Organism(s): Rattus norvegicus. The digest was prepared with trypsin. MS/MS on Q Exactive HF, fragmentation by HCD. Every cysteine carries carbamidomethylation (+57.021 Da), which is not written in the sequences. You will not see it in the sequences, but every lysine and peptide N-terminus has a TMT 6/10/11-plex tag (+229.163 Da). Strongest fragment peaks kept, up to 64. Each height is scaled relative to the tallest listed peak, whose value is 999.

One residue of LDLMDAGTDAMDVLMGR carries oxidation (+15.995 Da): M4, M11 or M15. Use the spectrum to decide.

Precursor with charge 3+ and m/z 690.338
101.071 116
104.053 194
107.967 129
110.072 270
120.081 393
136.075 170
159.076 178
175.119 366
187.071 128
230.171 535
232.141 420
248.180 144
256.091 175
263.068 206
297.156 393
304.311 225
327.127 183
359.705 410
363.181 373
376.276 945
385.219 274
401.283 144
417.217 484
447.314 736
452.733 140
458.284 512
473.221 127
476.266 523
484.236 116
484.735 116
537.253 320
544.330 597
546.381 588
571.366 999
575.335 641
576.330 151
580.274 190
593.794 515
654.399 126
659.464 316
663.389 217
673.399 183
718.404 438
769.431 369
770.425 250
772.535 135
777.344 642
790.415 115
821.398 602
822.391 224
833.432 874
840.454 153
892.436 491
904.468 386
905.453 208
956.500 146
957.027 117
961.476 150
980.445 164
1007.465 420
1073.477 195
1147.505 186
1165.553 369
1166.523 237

M4 carries the modification: LDLM(ox)DAGTDAMDVLMGR. What is seen for y7 at 821.398, b5 at 833.432 and y8 at 892.436 fits M4 and does not fit M11. Ion evidence (y5 at 575.335, y7 at 821.398 and b5 at 833.432) fits M4, not M15.

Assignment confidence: 0.99
Fragment annotation: 104.05 immonium M; 175.12 y1; 230.17 whole tag; 232.14 y2; 363.18 y3; 458.28 b2; 476.27 y4; 571.37 b3; 575.34 y5; 654.40 b4-CH4SO; 718.40 b4; 769.43 b5-CH4SO; 821.40 y7; 833.43 b5; 892.44 y8; 904.47 b6; 961.48 b7; 1007.47 y9